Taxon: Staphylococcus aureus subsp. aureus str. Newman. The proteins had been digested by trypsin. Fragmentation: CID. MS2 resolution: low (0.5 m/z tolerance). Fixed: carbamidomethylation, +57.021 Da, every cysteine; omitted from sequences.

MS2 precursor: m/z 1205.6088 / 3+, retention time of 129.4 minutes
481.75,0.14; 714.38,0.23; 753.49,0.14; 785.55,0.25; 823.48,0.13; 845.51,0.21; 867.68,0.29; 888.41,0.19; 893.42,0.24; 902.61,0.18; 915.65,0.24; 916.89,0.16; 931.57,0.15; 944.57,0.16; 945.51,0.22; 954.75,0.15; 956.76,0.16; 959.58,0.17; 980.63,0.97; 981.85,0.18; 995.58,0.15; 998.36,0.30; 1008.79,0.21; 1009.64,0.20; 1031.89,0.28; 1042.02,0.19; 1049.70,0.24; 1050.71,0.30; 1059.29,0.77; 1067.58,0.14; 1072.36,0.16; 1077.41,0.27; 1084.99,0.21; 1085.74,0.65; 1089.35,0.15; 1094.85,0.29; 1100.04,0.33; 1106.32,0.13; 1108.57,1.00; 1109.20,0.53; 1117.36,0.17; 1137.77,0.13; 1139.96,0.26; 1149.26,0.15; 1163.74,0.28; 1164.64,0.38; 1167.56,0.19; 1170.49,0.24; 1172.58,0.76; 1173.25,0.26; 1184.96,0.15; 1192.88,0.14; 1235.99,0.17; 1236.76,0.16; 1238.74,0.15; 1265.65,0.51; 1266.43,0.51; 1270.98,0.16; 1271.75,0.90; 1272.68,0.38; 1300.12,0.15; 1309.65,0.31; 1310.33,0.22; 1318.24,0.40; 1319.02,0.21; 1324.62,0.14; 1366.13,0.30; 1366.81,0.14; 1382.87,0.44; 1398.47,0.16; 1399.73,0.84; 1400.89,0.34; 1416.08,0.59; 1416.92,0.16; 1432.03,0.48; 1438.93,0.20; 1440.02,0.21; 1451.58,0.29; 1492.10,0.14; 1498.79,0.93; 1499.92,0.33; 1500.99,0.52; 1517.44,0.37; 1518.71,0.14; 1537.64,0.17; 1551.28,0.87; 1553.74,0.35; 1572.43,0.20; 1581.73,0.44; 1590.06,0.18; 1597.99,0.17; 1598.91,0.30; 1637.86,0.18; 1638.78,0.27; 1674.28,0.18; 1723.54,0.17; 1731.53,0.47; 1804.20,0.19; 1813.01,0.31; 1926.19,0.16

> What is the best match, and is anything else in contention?
VTNSITHNISQNEDK[Label:13C(6)15N(2)]ISQVVQWSNVAMEIADK[Label:13C(6)15N(2)]
Estimated probability: 0.99

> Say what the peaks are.
y_6 at 714.38 | b_7 at 753.49 | y_7 at 785.55 | b_15²⁺ at 845.51 | b_25³⁺ at 944.57 | b_17²⁺ at 945.51 | b_9 at 980.63 | y_18²⁺ at 1031.89 | b_19²⁺ at 1059.29 | b_10 at 1067.58 | y_10 at 1085.74 | y_19²⁺ at 1089.35 | b_20²⁺ at 1108.57 | b_21-H2O²⁺ at 1163.74 | b_21²⁺ at 1172.58 | b_22²⁺ at 1265.65 | y_11 at 1271.75 | y_11 M+1 at 1272.68 | b_12 or b_23²⁺ at 1309.65 | y_23²⁺ at 1318.24 | b_24²⁺ at 1366.13 | y_12 at 1399.73 | y_12 M+1 at 1400.89 | b_25²⁺ at 1416.08 | y_25²⁺ at 1432.03 | b_26²⁺ at 1451.58 | y_13 at 1498.79 | y_13 M+1 at 1499.92 | b_14 at 1553.74 | b_28-H2O²⁺ at 1572.43 | b_28²⁺ at 1581.73 | y_14 at 1597.99 | b_29²⁺ at 1637.86 | y_16 at 1813.01 | y_17 at 1926.19

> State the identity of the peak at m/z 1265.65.
Identity of m/z 1265.65: b_22²⁺ - the first 22 residues (VTNSITHNISQNEDKISQVVQW), charge 2+.

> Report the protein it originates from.
UPF0478 protein SAV1739 (SAV1739, Q99TC5), residues 100 to 131.

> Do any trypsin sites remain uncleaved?
Missed cleavages: none.